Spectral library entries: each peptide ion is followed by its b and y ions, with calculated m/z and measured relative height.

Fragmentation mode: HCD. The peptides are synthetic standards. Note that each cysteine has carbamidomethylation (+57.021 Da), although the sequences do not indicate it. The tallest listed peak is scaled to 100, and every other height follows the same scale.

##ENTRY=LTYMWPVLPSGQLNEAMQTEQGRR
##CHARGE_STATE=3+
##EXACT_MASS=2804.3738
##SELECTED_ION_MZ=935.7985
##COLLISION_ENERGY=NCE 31
> 175.119,5 (y1)
> 215.139,3 (b2)
> 378.202,10 (b3)
> 509.243,3 (b4)
> 516.300,2 (y4)
> 695.322,4 (b5)
> 809.392,2 (y14 2+)
> 852.908,1 (y15 2+)
> 901.434,31 (y16 2+)
> 957.976,8 (y17 2+)
> 1007.510,7 (y18 2+)
> 1056.037,100 (y19 2+)
> 1076.527,2 (y9)
> 1149.076,16 (y20 2+)
> 1214.597,4 (y21 2+)
> 1296.128,2 (y22 2+)

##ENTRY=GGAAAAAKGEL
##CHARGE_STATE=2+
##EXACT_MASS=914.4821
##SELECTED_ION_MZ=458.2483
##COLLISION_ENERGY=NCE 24
> 115.050,2 (b2)
> 132.102,28 (y1)
> 186.087,52 (b3)
> 257.124,53 (b4)
> 318.166,1 (y3)
> 328.162,48 (b5)
> 330.190,2 (y7 2+)
> 365.708,11 (y8 2+)
> 392.701,6 (b10 2+)
> 399.199,18 (b6)
> 401.227,6 (y9 2+)
> 446.261,17 (y4)
> 470.236,7 (b7)
> 517.298,45 (y5)
> 588.335,90 (y6)
> 598.331,2 (b8)
> 655.352,3 (b9)
> 659.372,100 (y7)
> 730.409,31 (y8)
> 784.395,29 (b10)
> 801.446,2 (y9)

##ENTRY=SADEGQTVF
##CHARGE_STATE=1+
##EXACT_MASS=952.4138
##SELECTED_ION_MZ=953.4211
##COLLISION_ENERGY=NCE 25
> 159.076,2 (b2)
> 274.103,12 (b3)
> 366.202,5 (y3)
> 403.146,27 (b4)
> 460.167,15 (b5)
> 494.261,9 (y4)
> 551.282,5 (y5)
> 588.226,71 (b6)
> 680.325,5 (y6)
> 689.274,100 (b7)
> 788.342,85 (b8)
> 795.352,6 (y7)

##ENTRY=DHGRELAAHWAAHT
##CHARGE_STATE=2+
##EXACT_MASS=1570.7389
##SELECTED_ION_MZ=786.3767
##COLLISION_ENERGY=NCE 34
> 253.093,18 (b2)
> 257.124,100 (y2)
> 310.115,2 (b3)
> 328.162,33 (y3)
> 390.193,3 (b7 2+)
> 399.199,28 (y4)
> 425.712,7 (b8 2+)
> 466.216,18 (b4)
> 494.241,79 (b9 2+)
> 585.278,18 (y5)
> 587.281,48 (b10 2+)
> 595.258,5 (b5)
> 622.800,83 (b11 2+)
> 658.318,51 (b12 2+)
> 660.334,6 (y12 2+)
> 708.342,6 (b6)
> 722.337,7 (y6)
> 726.848,15 (b13 2+)
> 728.863,48 (y13 2+)
> 779.379,11 (b7)
> 793.374,3 (y7)
> 850.417,38 (b8)
> 864.411,2 (y8)
> 977.495,1 (y9)
> 987.476,35 (b9)
> 1173.555,13 (b10)
> 1244.592,15 (b11)
> 1315.629,18 (b12)
> 1319.660,2 (y12)

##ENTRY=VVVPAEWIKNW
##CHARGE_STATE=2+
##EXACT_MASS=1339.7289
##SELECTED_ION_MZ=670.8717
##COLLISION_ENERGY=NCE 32
> 199.144,100 (b2)
> 205.097,6 (y1)
> 298.213,9 (b3)
> 319.140,11 (y2)
> 447.235,22 (y3)
> 522.269,37 (y8 2+)
> 560.319,10 (y4)
> 571.803,7 (y9 2+)
> 746.398,7 (y5)
> 875.441,7 (y6)
> 946.478,6 (y7)
> 1043.531,29 (y8)
> 1142.599,4 (y9)

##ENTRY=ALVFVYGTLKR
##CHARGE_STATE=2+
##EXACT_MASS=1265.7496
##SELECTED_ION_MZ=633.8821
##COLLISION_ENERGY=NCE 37
> 175.119,30 (y1)
> 185.128,89 (b2)
> 284.197,51 (b3)
> 303.214,4 (y2)
> 369.219,8 (y6 2+)
> 416.298,4 (y3)
> 418.753,5 (y7 2+)
> 431.265,9 (b4)
> 492.287,6 (y8 2+)
> 517.346,5 (y4)
> 530.334,1 (b5)
> 541.821,2 (y9 2+)
> 574.367,42 (y5)
> 693.397,1 (b6)
> 737.430,100 (y6)
> 836.499,56 (y7)
> 983.567,71 (y8)
> 1082.636,21 (y9)

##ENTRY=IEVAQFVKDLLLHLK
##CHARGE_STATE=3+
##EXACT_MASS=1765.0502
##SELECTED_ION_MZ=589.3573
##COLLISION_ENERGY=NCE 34
> 147.113,15 (y1)
> 243.134,78 (b2)
> 260.197,26 (y2)
> 342.202,8 (b3)
> 397.256,34 (y3)
> 413.239,2 (b4)
> 490.319,7 (y8 2+)
> 510.340,21 (y4)
> 515.782,2 (b9 2+)
> 539.853,5 (y9 2+)
> 541.298,2 (b5)
> 572.324,2 (b10 2+)
> 613.387,17 (y10 2+)
> 623.424,14 (y5)
> 677.416,16 (y11 2+)
> 712.935,60 (y12 2+)
> 736.508,14 (y6)
> 753.938,10 (b13 2+)
> 762.469,100 (y13 2+)
> 826.990,55 (y14 2+)
> 851.535,25 (y7)
> 915.530,3 (b8)
> 979.630,33 (y8)
> 1030.557,5 (b9)
> 1078.698,21 (y9)
> 1143.641,4 (b10)
> 1225.767,18 (y10)
> 1256.725,5 (b11)
> 1353.825,3 (y11)
> 1424.862,2 (y12)